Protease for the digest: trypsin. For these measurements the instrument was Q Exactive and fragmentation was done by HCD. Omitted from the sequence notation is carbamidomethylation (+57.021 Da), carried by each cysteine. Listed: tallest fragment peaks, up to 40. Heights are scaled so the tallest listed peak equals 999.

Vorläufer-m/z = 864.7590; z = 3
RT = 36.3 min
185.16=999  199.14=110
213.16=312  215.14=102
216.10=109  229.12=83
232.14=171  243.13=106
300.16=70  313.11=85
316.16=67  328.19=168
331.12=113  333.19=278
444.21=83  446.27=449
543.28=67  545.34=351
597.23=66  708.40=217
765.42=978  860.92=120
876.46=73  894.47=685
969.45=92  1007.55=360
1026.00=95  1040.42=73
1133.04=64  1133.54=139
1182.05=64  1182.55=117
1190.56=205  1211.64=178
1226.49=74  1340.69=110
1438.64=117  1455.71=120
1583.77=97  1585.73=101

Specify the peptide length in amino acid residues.
Its length is 23 residues.

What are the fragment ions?
185.16 (a2) | 213.16 (b2) | 215.14 (internal LT) | 216.10 (internal SQ) | 229.12 (internal ID) | 232.14 (y2) | 243.13 (internal LE) | 300.16 (internal LEG) | 313.11 (internal DSQ-H2O) | 316.16 (y3-NH3) | 328.19 (b3) | 331.12 (internal DSQ) | 333.19 (y3) | 444.21 (internal IDSQ) | 446.27 (y4) | 543.28 (b5) | 545.34 (y5) | 708.40 (y6) | 765.42 (y7) | 860.92 (y15++) | 876.46 (y8-H2O) | 894.47 (y8) | 1007.55 (y9) | 1133.04 (y20++) | 1133.54 (y20++ iso1) | 1182.05 (y21-NH3++) | 1182.55 (y21-NH3++ iso1) | 1190.56 (y21++) | 1211.64 (y11) | 1340.69 (y12) | 1438.64 (b13) | 1455.71 (y13) | 1583.77 (y14) | 1585.73 (b14)

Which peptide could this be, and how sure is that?
1. VIDSQLSEHQDEGFLEGYVLTGR (0.99)

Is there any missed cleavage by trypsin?
The peptide contains none.

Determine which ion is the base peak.
The signal at m/z 185.16 corresponds to a2, namely the first 2 residues (VI), charge 1+, minus CO.

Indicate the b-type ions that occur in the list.
b2, b3, b5, b13 and b14.